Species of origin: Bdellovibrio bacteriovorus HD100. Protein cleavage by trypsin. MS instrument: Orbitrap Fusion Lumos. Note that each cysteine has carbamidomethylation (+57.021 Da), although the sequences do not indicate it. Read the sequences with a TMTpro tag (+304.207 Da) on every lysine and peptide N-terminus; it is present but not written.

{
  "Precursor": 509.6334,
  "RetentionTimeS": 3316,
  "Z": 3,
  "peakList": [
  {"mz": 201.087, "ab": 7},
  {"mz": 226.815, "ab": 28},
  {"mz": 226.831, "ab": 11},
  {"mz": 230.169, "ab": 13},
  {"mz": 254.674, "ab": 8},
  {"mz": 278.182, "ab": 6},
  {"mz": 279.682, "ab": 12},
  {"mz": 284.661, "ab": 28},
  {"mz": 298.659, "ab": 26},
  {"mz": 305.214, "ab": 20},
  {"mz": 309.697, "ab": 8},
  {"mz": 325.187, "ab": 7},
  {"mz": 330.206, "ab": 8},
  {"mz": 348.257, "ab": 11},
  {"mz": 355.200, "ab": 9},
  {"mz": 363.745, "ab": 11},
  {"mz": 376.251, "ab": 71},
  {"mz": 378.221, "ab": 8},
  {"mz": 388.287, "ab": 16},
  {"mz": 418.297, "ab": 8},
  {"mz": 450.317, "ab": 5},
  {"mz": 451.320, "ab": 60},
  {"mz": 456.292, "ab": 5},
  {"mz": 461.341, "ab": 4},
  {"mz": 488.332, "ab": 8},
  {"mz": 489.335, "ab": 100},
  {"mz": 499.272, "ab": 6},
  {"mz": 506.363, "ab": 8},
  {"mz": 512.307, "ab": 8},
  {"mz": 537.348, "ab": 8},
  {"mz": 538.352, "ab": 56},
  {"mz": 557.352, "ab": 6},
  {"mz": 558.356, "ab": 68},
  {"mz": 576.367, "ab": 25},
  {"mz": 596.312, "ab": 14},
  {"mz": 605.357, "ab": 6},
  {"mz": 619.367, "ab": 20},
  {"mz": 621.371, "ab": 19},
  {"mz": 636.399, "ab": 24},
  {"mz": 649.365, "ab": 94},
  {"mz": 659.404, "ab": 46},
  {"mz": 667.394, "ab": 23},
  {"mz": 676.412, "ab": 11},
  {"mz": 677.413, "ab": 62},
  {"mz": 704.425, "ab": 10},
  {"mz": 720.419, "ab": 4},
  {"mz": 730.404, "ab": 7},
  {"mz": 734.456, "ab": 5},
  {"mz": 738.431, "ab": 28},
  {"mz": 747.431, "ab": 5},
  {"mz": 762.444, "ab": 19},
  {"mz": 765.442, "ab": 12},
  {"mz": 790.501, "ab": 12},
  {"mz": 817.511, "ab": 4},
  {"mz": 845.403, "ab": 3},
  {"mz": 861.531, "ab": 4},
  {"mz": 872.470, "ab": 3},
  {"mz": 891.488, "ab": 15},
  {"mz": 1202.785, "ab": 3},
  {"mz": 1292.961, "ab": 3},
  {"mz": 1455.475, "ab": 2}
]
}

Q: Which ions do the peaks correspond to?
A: 254.674 y2^2; 305.214 cleaved tag; 348.257 a1; 376.251 b1; 451.320 y1; 461.341 a2; 489.335 b2; 619.367 y3-NH3; 621.371 a3; 636.399 y3; 649.365 b3; 734.456 a4; 747.431 y4-H2O; 762.444 b4; 765.442 y4; 891.488 b5

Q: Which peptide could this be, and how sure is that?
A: AICIEQGK (very high, 99%)
Probable co-eluting peptide: AISTIAESK (3+), giving 538.352 y2; 576.367 b3; 667.394 y3; 677.413 b4; 738.431 y4; 790.501 b5; 861.531 b6